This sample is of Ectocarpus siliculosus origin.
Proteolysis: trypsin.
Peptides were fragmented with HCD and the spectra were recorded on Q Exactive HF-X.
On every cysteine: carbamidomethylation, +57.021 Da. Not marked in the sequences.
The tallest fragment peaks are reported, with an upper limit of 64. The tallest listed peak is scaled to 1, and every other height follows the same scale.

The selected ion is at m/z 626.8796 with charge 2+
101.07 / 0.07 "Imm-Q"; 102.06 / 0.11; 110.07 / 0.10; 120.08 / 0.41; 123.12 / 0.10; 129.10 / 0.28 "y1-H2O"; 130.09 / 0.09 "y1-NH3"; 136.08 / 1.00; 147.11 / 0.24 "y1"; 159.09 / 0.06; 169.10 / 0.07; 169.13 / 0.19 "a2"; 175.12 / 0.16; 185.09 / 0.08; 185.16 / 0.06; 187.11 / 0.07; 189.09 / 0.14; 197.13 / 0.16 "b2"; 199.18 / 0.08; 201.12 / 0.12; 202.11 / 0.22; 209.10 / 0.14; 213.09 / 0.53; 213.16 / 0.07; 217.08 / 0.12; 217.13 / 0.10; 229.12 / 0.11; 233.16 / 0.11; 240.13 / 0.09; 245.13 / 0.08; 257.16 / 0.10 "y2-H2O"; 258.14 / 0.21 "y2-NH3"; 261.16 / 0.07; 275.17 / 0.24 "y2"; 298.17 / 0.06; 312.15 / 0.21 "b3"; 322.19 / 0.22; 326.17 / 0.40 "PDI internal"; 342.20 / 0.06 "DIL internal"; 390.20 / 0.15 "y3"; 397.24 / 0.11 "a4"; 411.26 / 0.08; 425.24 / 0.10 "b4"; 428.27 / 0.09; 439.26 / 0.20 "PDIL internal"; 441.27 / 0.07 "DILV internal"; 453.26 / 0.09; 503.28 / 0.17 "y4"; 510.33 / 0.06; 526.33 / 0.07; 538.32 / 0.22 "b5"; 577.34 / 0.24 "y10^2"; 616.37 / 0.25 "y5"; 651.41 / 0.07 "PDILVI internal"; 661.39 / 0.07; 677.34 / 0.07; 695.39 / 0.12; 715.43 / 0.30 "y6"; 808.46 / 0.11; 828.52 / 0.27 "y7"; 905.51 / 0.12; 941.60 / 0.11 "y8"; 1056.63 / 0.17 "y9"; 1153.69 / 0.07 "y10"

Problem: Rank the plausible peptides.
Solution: {"VPDILVIIDQK": 0.99}

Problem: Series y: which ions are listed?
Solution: y1, y2, y3, y4, y5, y6, y7, y8, y9 and y10.

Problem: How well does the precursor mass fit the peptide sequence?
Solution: Using the theoretical m/z of 626.8792, one obtains an error of +0.6 ppm.